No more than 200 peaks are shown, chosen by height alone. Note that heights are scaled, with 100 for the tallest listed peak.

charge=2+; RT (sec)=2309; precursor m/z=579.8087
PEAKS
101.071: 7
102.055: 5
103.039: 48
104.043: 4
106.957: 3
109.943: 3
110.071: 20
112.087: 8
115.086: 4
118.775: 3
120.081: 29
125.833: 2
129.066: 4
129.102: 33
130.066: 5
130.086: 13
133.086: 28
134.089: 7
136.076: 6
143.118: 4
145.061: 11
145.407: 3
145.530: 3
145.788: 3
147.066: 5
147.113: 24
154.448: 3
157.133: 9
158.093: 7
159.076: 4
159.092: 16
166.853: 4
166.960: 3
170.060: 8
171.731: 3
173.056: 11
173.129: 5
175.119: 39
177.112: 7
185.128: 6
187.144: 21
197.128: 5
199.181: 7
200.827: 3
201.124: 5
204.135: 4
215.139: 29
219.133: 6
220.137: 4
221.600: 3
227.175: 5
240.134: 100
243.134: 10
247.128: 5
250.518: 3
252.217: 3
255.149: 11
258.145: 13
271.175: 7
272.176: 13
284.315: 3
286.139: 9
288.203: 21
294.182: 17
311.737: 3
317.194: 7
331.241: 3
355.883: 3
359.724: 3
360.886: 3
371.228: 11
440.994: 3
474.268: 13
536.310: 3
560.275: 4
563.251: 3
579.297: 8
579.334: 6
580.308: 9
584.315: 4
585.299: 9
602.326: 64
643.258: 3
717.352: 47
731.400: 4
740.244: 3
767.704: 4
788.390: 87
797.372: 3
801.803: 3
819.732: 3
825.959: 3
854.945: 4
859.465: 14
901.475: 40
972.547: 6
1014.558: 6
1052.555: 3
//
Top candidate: [Carbamyl]-TLLADQGEIR
Confidence: 99%
Formula: C48H83N15O18
Theoretical neutral mass: 1157.6041 Da
Precursor mass error: -1.0 ppm
Species: Homo sapiens
Neutral mass: 1157.603 Da
Ions assigned: 101.071 is imm(Q), 102.055 is imm(E), 112.087 is imm(R-NH3), 145.061 is b1, 157.133 is LA-CO internal, 158.093 is y1-NH3, 175.119 is y1, 185.128 is LA internal, 199.181 is LL-CO internal, 215.139 is EI-CO internal, 227.175 is LL internal, 240.134 is b2-H2O, 243.134 is EI internal, 258.145 is b2, 271.175 is y2-NH3, 288.203 is y2, 371.228 is b3, 474.268 is y4, 584.315 is y5-H2O, 585.299 is y5-NH3, 602.326 is y5, 717.352 is y6, 788.390 is y7, 901.475 is y8, 1014.558 is y9

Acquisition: Organism(s): Homo sapiens. Sample details: clinical group: histologically normal; time: adult; material: monocytes; extract: basic reversed-phase peptide fractionation; method: basic reversed-phase fractionation, LTQ Orbitrap Velos; fraction: 19. Digestion enzyme: trypsin. MS/MS fragmentation: HCD.